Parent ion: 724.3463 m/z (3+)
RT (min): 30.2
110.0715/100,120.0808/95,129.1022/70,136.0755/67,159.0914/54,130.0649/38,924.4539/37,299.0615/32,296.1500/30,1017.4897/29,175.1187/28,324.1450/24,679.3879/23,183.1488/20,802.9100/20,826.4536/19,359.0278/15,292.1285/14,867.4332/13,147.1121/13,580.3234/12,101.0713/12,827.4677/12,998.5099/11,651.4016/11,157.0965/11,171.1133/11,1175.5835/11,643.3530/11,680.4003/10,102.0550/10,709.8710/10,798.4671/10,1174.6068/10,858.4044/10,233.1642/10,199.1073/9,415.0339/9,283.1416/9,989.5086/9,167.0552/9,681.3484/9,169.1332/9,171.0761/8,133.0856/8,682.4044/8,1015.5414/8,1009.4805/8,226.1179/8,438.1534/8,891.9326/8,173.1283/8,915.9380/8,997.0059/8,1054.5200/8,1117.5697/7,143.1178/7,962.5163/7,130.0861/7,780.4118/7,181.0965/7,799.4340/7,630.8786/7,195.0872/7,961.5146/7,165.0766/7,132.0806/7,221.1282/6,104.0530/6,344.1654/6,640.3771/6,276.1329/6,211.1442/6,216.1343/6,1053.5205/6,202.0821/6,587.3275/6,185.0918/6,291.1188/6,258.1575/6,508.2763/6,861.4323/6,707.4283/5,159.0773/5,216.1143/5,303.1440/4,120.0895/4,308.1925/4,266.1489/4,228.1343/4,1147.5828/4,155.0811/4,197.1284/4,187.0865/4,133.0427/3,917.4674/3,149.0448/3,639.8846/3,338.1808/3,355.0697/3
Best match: HWNEWGAFQPQMQSLRR
Confidence: good, 90%
Modified residues: none | Elemental formula: C97H139N31O25S | Monoisotopic mass: 2170.0279 Da | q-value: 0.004 | Protein: Beta-crystallin B1 (CRYBB1, P53674) | Residues: 215-231 | Protein's organism: Homo sapiens | Neutral mass: 2170.017 Da | Stretches of unproven order: A7-Q9, P10-R16
Peak labels:
- y1, 175.1187
- y8, 1015.5414
- y8(2+), 508.2763
- y11(2+), 681.3484
- y12(2+), 709.8710
- y13(2+), 802.9100
- y14(2+), 867.4332
- y15(2+), 924.4539
- y16(2+), 1017.4897
- b2, 324.1450
- y8-NH3, 998.5099
- y15-NH3(2+), 915.9380
- a2, 296.1500
- internal GAF, 276.1329
- immonium Q, 101.0713
- immonium E, 102.0550
- immonium M, 104.0530
- immonium H, 110.0715
- immonium F, 120.0808
- immonium W, 159.0914

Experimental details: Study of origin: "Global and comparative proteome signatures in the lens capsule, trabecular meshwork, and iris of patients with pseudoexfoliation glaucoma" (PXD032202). The sample was sourced from Homo sapiens. The sample was digested using trypsin. Data were collected with HCD fragmentation on Q Exactive.